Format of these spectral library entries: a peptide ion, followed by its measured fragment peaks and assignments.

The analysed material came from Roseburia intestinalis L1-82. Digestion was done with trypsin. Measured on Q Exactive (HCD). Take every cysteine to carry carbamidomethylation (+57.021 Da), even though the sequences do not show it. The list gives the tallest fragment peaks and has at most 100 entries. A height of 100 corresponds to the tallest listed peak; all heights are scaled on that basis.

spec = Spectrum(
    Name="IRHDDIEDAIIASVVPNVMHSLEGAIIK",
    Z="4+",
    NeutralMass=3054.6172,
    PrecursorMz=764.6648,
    masses=[212.102, 213.160, 215.139, 219.113, 227.175, 229.118, 240.134, 242.149, 243.133, 253.165, 254.150, 256.202, 258.144, 260.196, 272.160, 283.176, 284.196, 286.175, 300.155, 311.171, 319.156, 325.187, 325.223, 329.218, 343.233, 353.217, 357.213, 358.161, 361.700, 371.192, 371.228, 373.280, 375.698, 410.239, 440.219, 442.211, 452.286, 470.297, 484.280, 488.728, 497.733, 501.340, 518.746, 519.253, 522.278, 524.247, 533.251, 537.276, 575.796, 579.271, 588.347, 589.793, 599.333, 625.311, 630.381, 637.304, 645.367, 646.331, 656.359, 666.301, 681.852, 695.877, 704.883, 716.366, 724.361, 725.368, 726.318, 743.465, 746.405, 750.388, 754.418, 814.388, 830.496, 847.469, 879.428, 882.988, 908.427, 939.531, 965.448, 967.557, 994.457, 1036.489, 1064.508, 1065.495, 1098.597, 1133.600, 1135.565, 1149.572, 1150.582, 1178.578, 1197.662, 1262.656, 1291.659, 1311.714, 1322.662, 1391.743, 1392.710, 1408.761, 1507.812, 2839.732],
    heights=[19, 2, 3, 3, 8, 3, 27, 3, 2, 3, 10, 5, 18, 13, 6, 3, 6, 4, 3, 19, 17, 2, 4, 5, 3, 9, 12, 2, 6, 2, 6, 5, 6, 2, 12, 3, 3, 2, 2, 3, 98, 6, 3, 11, 5, 4, 100, 3, 8, 4, 3, 21, 2, 2, 3, 17, 6, 6, 4, 2, 6, 3, 63, 4, 2, 3, 2, 2, 2, 8, 18, 2, 10, 8, 6, 10, 4, 4, 3, 15, 25, 10, 2, 55, 14, 3, 2, 9, 19, 40, 3, 5, 3, 3, 3, 2, 3, 51, 2, 3],
    assignment=["PN internal", "", "IE-28 internal", "", "II internal", "DI internal", "ASV-18 internal", "GAI internal", "IE internal", "b2-17", "IAS-18 internal", "", "ASV internal", "y2", "IAS internal", "", "", "SVV internal", "DAI internal", "VPN internal", "b5^2", "", "", "", "", "", "ASVV internal", "DIE internal", "", "LEGA internal", "IASV internal", "y3", "b6^2", "VVPN internal", "b7^2", "PNVM internal", "", "", "y9^2", "b8-18^2", "b8^2", "y5", "", "", "b4", "b9-18^2", "b9^2", "", "", "PNVMH internal", "", "b10^2", "y11^2", "", "y6", "b5", "", "b11^2", "y12^2", "PNVMHS internal", "b12^2", "y13-18^2", "y13^2", "b13-18^2", "", "b13^2", "", "y7", "", "b6", "y14^2", "", "y8", "y16^2", "b7", "y17^2", "", "y18^2", "", "y9", "b8", "", "", "b9", "y10", "", "", "", "a10", "b10", "y11", "", "b11", "y12", "", "y13-17", "", "y13", "", ""]
)
Probability correct: 0.99

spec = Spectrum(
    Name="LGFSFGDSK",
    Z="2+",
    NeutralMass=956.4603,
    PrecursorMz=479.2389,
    masses=[69.070, 70.066, 72.081, 74.061, 84.045, 84.081, 86.097, 87.056, 88.040, 92.138, 101.071, 101.108, 102.055, 110.072, 115.087, 120.081, 129.066, 129.102, 130.065, 130.086, 136.076, 143.118, 147.113, 157.134, 159.076, 159.091, 159.113, 169.133, 171.113, 173.128, 175.119, 177.102, 183.113, 185.165, 187.071, 197.128, 199.180, 201.123, 205.097, 207.113, 216.134, 227.175, 229.118, 234.144, 235.107, 240.134, 245.076, 258.108, 258.144, 288.203, 292.129, 317.218, 320.123, 321.158, 349.170, 359.240, 406.192, 407.155, 430.277, 545.302, 553.261, 635.338, 640.293, 644.371, 730.407, 787.360, 844.381],
    heights=[1, 10, 18, 5, 4, 12, 100, 1, 3, 2, 2, 1, 3, 4, 1, 50, 1, 14, 2, 3, 4, 6, 7, 2, 1, 2, 2, 1, 8, 1, 3, 2, 1, 1, 1, 2, 8, 2, 2, 4, 1, 1, 1, 10, 4, 1, 1, 1, 1, 1, 2, 2, 1, 1, 2, 1, 5, 1, 2, 4, 5, 2, 11, 1, 5, 4, 8],
    assignment=["", "", "", "", "", "imm. K-17", "imm. L/I", "", "imm. D", "", "", "imm. K", "", "", "", "imm. F", "", "y1-18", "", "y1-17", "", "a2", "y1", "", "", "", "", "", "b2", "", "", "GF-28 internal", "", "", "", "", "", "", "GF internal", "FS-28 internal", "y2-18", "", "", "y2", "FS internal", "", "", "", "", "", "GFS internal", "", "FGD internal", "", "y3", "", "y4", "SFGD internal", "", "", "y5", "", "y6", "", "", "y7", "y8"]
)
Probability correct: 0.99

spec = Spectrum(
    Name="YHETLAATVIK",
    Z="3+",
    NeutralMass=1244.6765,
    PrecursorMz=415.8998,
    masses=[87.100, 92.137, 100.076, 101.071, 102.055, 110.071, 115.087, 120.081, 127.087, 129.102, 130.086, 136.076, 143.081, 143.118, 145.097, 147.113, 155.081, 155.118, 157.133, 166.061, 169.060, 173.092, 173.128, 175.119, 183.113, 185.165, 186.087, 187.144, 199.180, 200.139, 201.123, 213.159, 226.118, 226.154, 228.113, 230.660, 242.186, 243.111, 244.129, 249.098, 252.116, 254.149, 256.616, 257.107, 257.173, 260.196, 265.621, 267.108, 272.160, 273.134, 277.142, 284.103, 286.147, 292.691, 295.103, 297.192, 299.652, 301.129, 306.119, 308.658, 314.207, 315.202, 325.186, 332.134, 343.197, 350.145, 357.248, 359.265, 367.234, 368.156, 369.191, 372.165, 378.140, 385.243, 396.151, 412.161, 430.172, 438.270, 442.301, 460.312, 470.296, 481.239, 486.198, 487.194, 503.224, 513.209, 513.338, 531.219, 531.349, 552.276, 584.377, 598.297, 602.256, 602.388, 616.308, 626.293, 644.303, 644.433, 697.327, 715.339],
    heights=[15, 4, 5, 7, 7, 51, 21, 31, 4, 73, 33, 26, 15, 5, 10, 88, 4, 7, 4, 13, 4, 12, 29, 8, 6, 17, 9, 4, 7, 5, 32, 7, 18, 6, 5, 4, 13, 7, 17, 5, 12, 58, 6, 6, 5, 98, 20, 14, 19, 14, 7, 21, 4, 10, 4, 14, 7, 100, 4, 13, 4, 5, 27, 4, 17, 12, 6, 33, 6, 11, 6, 4, 5, 4, 21, 4, 50, 4, 4, 55, 6, 5, 4, 5, 4, 36, 17, 68, 73, 5, 13, 4, 6, 49, 14, 21, 28, 4, 4, 15],
    assignment=["", "", "", "", "imm. E", "imm. H", "AA-28 internal", "", "", "y1-18", "y1-17", "imm. Y", "AA internal", "", "AT-28 internal", "y1", "AT-18 internal", "", "", "", "", "AT internal", "TV-28 internal", "", "TV-18 internal", "VI-28 internal", "", "", "", "", "TV internal", "VI internal", "AAT-18 internal", "", "", "y4^2", "y2-18", "", "AAT internal", "HE-18 internal", "", "ATV-18 internal", "", "b4-18^2", "y5-18^2", "y2", "", "HE internal", "ATV internal", "a2", "", "", "", "y6-18^2", "", "", "", "b2", "", "", "TVI internal", "", "", "", "AATV internal", "HET-18 internal", "", "y3", "", "HET internal", "", "", "", "ATVI internal", "", "b3-18", "b3", "", "y4-18", "y4", "", "HETL internal", "", "", "a4", "b4-18", "y5-18", "b4", "y5", "", "y6-18", "", "", "y6", "a5", "b5-18", "b5", "", "b6-18", "b6"]
)
Probability correct: 0.99

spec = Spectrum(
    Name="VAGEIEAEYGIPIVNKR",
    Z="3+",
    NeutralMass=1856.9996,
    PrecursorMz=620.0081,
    masses=[129.066, 129.102, 130.050, 130.065, 130.086, 136.076, 141.102, 143.118, 147.076, 147.113, 159.076, 169.097, 169.133, 171.113, 173.092, 173.128, 175.119, 183.076, 183.113, 183.149, 185.165, 187.071, 187.144, 197.128, 201.087, 201.123, 203.102, 211.144, 213.160, 215.139, 219.116, 221.092, 226.118, 228.134, 230.113, 231.097, 243.134, 258.108, 272.172, 284.124, 286.140, 300.155, 303.213, 312.119, 312.156, 314.171, 329.182, 330.130, 343.197, 350.135, 357.177, 363.734, 369.140, 371.192, 387.151, 400.230, 417.257, 421.172, 429.199, 443.215, 448.787, 470.261, 472.241, 475.183, 482.224, 499.298, 500.235, 506.261, 516.325, 530.319, 532.203, 534.256, 550.212, 552.352, 571.274, 599.304, 629.278, 629.409, 630.357, 630.860, 635.304, 663.298, 685.876, 694.882, 700.315, 709.435, 726.462, 751.422, 783.474, 799.383, 839.546, 844.455, 849.362, 879.975, 896.568, 1019.465, 1059.630, 1188.677, 1259.711, 1388.754],
    heights=[4, 12, 2, 2, 2, 20, 2, 28, 2, 3, 4, 2, 2, 23, 2, 2, 11, 3, 2, 12, 3, 13, 2, 4, 6, 3, 2, 5, 2, 5, 2, 3, 2, 10, 2, 2, 9, 14, 9, 2, 2, 8, 4, 3, 2, 3, 5, 5, 3, 3, 7, 26, 2, 5, 3, 3, 7, 4, 3, 3, 2, 2, 2, 2, 2, 2, 5, 2, 17, 3, 2, 2, 3, 3, 2, 2, 3, 8, 3, 3, 2, 3, 2, 4, 3, 4, 100, 3, 2, 5, 5, 5, 3, 3, 23, 4, 18, 8, 9, 4],
    assignment=["AG internal", "", "", "", "", "imm. Y", "", "a2", "", "", "GE-28 internal", "", "", "b2", "EA-28 internal", "", "y1", "EA-18 internal", "", "IP-28 internal", "IV-28 internal", "GE internal", "", "", "EA internal", "", "", "IP internal", "IV internal", "EI-28 internal", "", "YG internal", "", "b3", "", "", "EI internal", "AGE internal", "", "", "", "GEI internal", "y2", "EAE-18 internal", "", "IEA internal", "a4", "EAE internal", "", "EYG internal", "b4", "y6^2", "", "AGEI internal", "", "y3-17", "y3", "AEYG internal", "GEIE internal", "EIEA internal", "y8^2", "b5", "", "", "", "y4-17", "", "", "y4", "y9^2", "", "", "", "PIVNK internal", "", "b6", "", "y5", "y11^2", "y11^2+i", "", "", "y12-18^2", "y12^2", "", "y6-17", "y6", "y13^2", "", "b8", "y7", "y15^2", "", "y16^2", "y8", "b10", "y9", "y10", "y11", "y12"]
)
Probability correct: 0.99